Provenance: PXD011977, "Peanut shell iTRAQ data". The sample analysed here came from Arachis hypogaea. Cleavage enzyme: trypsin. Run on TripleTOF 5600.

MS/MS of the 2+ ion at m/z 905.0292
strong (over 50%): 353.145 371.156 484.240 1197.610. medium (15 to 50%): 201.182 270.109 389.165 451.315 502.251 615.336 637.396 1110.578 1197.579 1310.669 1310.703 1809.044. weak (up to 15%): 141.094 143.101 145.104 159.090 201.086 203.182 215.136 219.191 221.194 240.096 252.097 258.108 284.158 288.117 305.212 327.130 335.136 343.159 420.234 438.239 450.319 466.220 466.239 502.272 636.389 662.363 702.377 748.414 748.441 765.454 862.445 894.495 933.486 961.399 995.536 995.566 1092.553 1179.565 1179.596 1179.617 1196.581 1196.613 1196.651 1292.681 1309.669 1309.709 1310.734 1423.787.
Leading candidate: [iTRAQ8plex]-DLEAEALQALK[iTRAQ8plex]
Chance of being right: 0.90
Modifications: an iTRAQ 8-plex tag on the N-terminus and an iTRAQ 8-plex tag on K11 | Formula: C66[13C]14H137N19[15N]2O25 | Matched intensity: 11% | Cleavages seen: 5 of 10 | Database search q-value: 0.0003 | Neutral mass: 1808.044 Da
Interpreted peaks: 305.212 [cleaved tag]; 420.234 [b1]; 451.315 [y1]; 662.363 [b3]; 862.445 [b5]; 933.486 [b6]; 1809.044 [parent]